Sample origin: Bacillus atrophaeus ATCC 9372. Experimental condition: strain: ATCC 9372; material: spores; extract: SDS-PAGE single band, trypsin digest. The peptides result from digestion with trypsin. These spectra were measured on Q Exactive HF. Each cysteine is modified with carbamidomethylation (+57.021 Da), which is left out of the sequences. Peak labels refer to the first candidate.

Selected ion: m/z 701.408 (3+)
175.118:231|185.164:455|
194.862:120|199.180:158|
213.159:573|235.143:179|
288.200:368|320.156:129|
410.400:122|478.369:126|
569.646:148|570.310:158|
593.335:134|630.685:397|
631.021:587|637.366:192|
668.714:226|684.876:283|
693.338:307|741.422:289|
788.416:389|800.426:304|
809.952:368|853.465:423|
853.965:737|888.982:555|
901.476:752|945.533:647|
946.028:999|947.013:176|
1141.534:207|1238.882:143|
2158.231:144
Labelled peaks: y1 175.118 | a2 185.164 | b2 213.159 | y2 288.200 | y17+++ 630.685 | y17+++ M+1 631.021 | y12++ 684.876 | y13++ 741.422 | y14++ 809.952 | y15++ 853.465 | y15++ M+1 853.965 | y16++ 888.982 | y17++ 945.533 | y17++ M+1 946.028
Peptide matches:
  VLLASHLGRPKGEVVEELR	0.90
Molecular formula: C93H160N28O27
Calculated mass: 2101.2008 Da
Share of listed intensity explained: 63%
Backbone bonds with an ion: 8 of 18
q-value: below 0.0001
Protein: Phosphoglycerate kinase (pgk, A0ABM5M189)
Position in protein: 54-72
Taxon: Bacillus atrophaeus